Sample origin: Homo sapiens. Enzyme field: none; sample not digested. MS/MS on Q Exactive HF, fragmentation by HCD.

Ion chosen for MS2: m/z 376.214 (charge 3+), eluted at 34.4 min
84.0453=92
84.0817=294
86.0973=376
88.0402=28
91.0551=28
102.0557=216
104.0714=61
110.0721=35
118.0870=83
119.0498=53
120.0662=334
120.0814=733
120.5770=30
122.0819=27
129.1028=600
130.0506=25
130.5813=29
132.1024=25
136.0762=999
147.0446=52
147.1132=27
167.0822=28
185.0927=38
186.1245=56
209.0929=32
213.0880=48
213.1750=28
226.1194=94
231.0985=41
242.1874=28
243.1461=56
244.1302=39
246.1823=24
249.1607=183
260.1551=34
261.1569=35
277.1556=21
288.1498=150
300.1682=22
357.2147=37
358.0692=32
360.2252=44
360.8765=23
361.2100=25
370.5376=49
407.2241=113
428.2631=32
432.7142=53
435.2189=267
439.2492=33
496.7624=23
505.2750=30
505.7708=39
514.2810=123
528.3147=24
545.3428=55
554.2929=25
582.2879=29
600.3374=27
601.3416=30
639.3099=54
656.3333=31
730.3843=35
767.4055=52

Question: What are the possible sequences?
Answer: RMFFGKNKV (confidence 99%)

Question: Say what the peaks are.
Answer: 118.09: y1, 246.18: y2, 360.23: y3, 545.34: y5, 288.15: b2, 435.22: b3, 582.29: b4, 639.31: b5, 767.41: b6, 505.28: b8++, 528.31: y5-NH3, 432.71: b7-NH3++, 496.76: b8-NH3++, 260.16: a2, 407.22: a3, 554.29: a4, 370.54: precursor-NH3+++, 300.17: GKN internal, 428.26: GKNK internal, 84.08: imm. K-NH3, 120.08: imm. F

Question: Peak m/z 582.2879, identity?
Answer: The ion observed at m/z 582.2879 is b4. It represents the first 4 residues (RMFF), charge 1+.

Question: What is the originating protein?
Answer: mRNA turnover protein 4 homolog (MRTO4, Q9UKD2), residues 64 to 72.

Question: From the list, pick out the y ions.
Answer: y1, y2, y3 and y5.